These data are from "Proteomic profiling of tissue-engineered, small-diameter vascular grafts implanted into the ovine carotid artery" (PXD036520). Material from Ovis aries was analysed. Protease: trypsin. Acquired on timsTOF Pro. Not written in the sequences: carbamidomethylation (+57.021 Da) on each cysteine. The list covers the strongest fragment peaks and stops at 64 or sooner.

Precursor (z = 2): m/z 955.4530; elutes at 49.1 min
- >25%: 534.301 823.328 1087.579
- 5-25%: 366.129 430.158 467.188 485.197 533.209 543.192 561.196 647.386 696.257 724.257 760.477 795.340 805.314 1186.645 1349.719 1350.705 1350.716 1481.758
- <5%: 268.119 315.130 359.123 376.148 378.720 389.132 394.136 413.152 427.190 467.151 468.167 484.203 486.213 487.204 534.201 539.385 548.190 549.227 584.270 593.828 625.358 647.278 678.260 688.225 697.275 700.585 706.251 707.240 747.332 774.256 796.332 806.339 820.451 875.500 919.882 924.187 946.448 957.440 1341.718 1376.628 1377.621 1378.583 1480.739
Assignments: 1087.58 is y9, 534.30 is y4, 823.33 is b8, 724.26 is b7, 1186.65 is y10, 561.20 is b6, 430.16 is b5, 795.34 is a8, 1350.72 is y11 M+1, 1349.72 is y11, 805.31 is b8-H2O, 543.19 is b6-H2O, 760.48 is y6, 647.39 is y5, 1480.74 is y12, 1377.62 is b13 M+1, 875.50 is y7, 707.24 is b7-NH3, 359.12 is b4, 1376.63 is b13, 706.25 is b7-H2O, 315.13 is GEGA internal, 593.83 is y10²⁺, 946.45 is precursor-H2O²⁺
First choice: N[+0.9840]GEGAMYVPDDLLPVYR (95%)
Formula: C85H128N20O28S
Monoisotopic mass: 1908.8928 Da
Precursor error: -0.7 ppm
Intensity explained: 68%
Backbone bonds with an ion: 9 of 16
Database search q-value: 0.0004